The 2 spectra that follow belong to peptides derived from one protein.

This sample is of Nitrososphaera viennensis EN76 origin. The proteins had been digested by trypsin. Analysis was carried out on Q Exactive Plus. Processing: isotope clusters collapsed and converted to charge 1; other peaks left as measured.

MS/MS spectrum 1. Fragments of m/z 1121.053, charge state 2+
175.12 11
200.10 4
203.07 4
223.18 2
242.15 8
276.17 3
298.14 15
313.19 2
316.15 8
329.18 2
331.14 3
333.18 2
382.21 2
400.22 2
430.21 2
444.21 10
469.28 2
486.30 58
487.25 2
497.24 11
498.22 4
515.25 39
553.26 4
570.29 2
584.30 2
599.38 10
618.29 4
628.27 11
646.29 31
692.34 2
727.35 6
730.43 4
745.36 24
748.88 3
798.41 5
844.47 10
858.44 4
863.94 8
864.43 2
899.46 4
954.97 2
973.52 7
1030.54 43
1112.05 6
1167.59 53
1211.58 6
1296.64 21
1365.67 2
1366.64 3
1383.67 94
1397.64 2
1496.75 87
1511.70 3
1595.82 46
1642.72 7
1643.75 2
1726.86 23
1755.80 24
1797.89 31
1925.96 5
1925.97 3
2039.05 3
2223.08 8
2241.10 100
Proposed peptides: {"DSIQAMVISEHGENMLPLTR": "99%"}
Peak identities: y1 at 175.12 | int(QA) at 200.10 | b2 at 203.07 | int(IQ) at 242.15 | y2 at 276.17 | b3-H2O at 298.14 | int(IQA) at 313.19 | b3 at 316.15 | int(SIQ) at 329.18 | int(QAM) at 331.14 | int(SIQA) at 400.22 | int(QAMV) at 430.21 | b4 at 444.21 | y4-NH3 at 469.28 | y4 at 486.30 | a5 at 487.25 | b5-H2O at 497.24 | b5-NH3 at 498.22 | b5 at 515.25 | y10++ at 584.30 | y5 at 599.38 | a6 at 618.29 | b6-H2O at 628.27 | b6 at 646.29 | y12++ at 692.34 | b7-H2O at 727.35 | y6 at 730.43 | b7 at 745.36 | y13++ at 748.88 | y14++ at 798.41 | y7 at 844.47 | b8 at 858.44 | y15++ at 863.94 | y16++ at 899.46 | y17-NH3++ at 954.97 | y8 at 973.52 | y9 at 1030.54 | parent-H2O++ at 1112.05 | y10 at 1167.59 | b11 at 1211.58 | y11 at 1296.64 | y12-H2O at 1365.67 | y12-NH3 at 1366.64 | y12 at 1383.67 | b13 at 1397.64 | y13 at 1496.75 | y14 at 1595.82 | b15 at 1642.72 | y15 at 1726.86 | b16 at 1755.80 | y16 at 1797.89 | y17 at 1925.96 | y18 at 2039.05 | parent at 2241.10

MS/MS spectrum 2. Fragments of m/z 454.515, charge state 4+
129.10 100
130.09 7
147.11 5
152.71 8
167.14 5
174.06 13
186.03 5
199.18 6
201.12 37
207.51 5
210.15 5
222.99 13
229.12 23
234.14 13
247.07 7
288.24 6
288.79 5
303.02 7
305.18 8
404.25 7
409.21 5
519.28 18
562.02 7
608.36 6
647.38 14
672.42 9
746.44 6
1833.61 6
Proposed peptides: {"MDLLKINAGIVKDVASK": "99%"}
Peak identities: y1-H2O at 129.10 | y1-NH3 at 130.09 | y1 at 147.11 | y2 at 234.14 | b2 at 247.07 | y3 at 305.18 | y4 at 404.25 | y5 at 519.28 | y6 at 647.38 | y7 at 746.44

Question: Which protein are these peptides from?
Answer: Malate dehydrogenase (mdh, A0A060HG74).

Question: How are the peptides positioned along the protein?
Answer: MDLLKINAGIVKDVASK (87-103), DSIQAMVISEHGENMLPLTR (163-182).

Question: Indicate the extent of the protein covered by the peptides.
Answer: Covered residues: 37/304 (12%).